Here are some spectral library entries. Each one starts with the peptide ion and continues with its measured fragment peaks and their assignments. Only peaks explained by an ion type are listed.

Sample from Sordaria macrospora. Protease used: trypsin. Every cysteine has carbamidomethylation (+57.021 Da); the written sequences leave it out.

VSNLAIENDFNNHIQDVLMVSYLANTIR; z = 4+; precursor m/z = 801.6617
223.106; 6 (SY-CO internal)
228.134; 3 (NL internal)
251.103; 5 (SY internal)
283.141; 5 (b3-H2O)
288.203; 8 (y2)
299.171; 5 (NLA internal)
301.150; 15 (b3)
315.164; 8 (SNL internal)
389.251; 5 (y3)
414.236; 7 (b4)
485.270; 16 (b5)
503.294; 33 (y4)
557.299; 6 (y5-NH3)
574.330; 96 (y5)
598.353; 7 (b6)
687.414; 66 (y6)
850.478; 49 (y7)
919.491; 4 (y8-H2O)
920.479; 5 (y8-NH3)
937.508; 100 (y8)
1036.583; 31 (y9)
1167.612; 8 (y10)
1824.842; 15 (b16)
1923.900; 14 (b17)
Estimated probability: 99%

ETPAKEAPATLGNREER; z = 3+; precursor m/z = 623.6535
175.119; 22 (y1)
203.103; 23 (a2)
213.087; 18 (b2-H2O)
231.097; 10 (b2)
297.191; 23 (PAK internal)
304.161; 48 (y2)
310.139; 12 (b3-H2O)
426.236; 14 (PAKE internal)
497.270; 9 (PAKEA internal)
617.984; 77 (parent-NH3(3+))
671.841; 69 (y12(2+))
735.888; 40 (y13(2+))
743.343; 8 (y6-NH3)
819.938; 19 (y15(2+))
1142.592; 63 (y10)
1213.623; 100 (y11)
1541.802; 71 (y14)
Estimated probability: 99%

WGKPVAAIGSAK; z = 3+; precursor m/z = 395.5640
84.081; 21 (imm(K-NH3))
86.097; 100 (imm(L/I))
129.102; 29 (y1-H2O)
130.086; 9 (y1-NH3)
147.113; 18 (y1)
159.091; 9 (imm(W))
201.123; 17 (y2-NH3)
355.175; 5 (b3-NH3)
362.203; 14 (y4)
475.286; 8 (y5)
546.324; 8 (y6)
617.362; 9 (y7)
813.478; 6 (y9)
Estimated probability: 99%